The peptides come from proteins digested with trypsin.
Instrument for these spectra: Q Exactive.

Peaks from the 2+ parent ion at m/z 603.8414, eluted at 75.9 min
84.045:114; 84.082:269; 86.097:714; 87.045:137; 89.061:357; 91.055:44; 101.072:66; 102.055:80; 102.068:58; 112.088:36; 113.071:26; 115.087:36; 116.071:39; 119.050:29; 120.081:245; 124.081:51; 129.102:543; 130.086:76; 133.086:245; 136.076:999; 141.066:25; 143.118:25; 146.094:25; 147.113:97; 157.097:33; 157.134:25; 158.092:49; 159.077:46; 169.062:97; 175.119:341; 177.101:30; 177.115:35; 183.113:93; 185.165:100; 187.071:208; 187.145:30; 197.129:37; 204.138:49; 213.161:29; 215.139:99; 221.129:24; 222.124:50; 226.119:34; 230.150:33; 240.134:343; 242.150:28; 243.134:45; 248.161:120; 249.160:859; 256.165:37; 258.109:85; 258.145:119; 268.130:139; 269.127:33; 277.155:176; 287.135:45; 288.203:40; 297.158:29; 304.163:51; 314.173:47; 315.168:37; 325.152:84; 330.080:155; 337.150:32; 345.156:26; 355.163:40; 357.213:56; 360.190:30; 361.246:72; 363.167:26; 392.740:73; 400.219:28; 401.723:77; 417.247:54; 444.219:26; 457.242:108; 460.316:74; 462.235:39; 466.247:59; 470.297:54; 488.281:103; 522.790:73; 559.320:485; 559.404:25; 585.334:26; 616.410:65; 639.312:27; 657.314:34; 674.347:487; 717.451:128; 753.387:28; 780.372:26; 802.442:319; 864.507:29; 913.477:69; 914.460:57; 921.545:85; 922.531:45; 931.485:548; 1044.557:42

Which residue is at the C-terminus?
Lysine [K].

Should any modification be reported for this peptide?
None to report.

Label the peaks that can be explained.
y1 +K: 147.113
y2 +T: 248.161
y3 +L: 361.246
y4 +V: 460.316
y6 +GV: 616.410
y7 +T: 717.451
y9 +GF: 921.545
b2 +EG: 187.071
y1-H2O: 129.102
y1-NH3: 130.086
y2-H2O: 230.150
b2-H2O: 169.062
b3-H2O: 268.130
b4-H2O: 325.152
a1: 102.055
a2: 159.077
a3: 258.145
int GVV: 256.165
int TGVV: 357.213
int GFTG: 363.167
Imm-E-H2O: 84.045
Imm-K-NH3: 84.082
Imm-L/I: 86.097
Imm-F: 120.081

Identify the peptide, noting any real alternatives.
#1 EGVGFTGVVLTK, 0.99
Probably co-isolated: YIEKDAALER, 2+, precursor 604.32. Ions: y1 175.119, b2 277.155, y2 304.163, y3 417.247, y4 488.281, y5 559.320, y6 674.347, y7 802.442, y8 931.485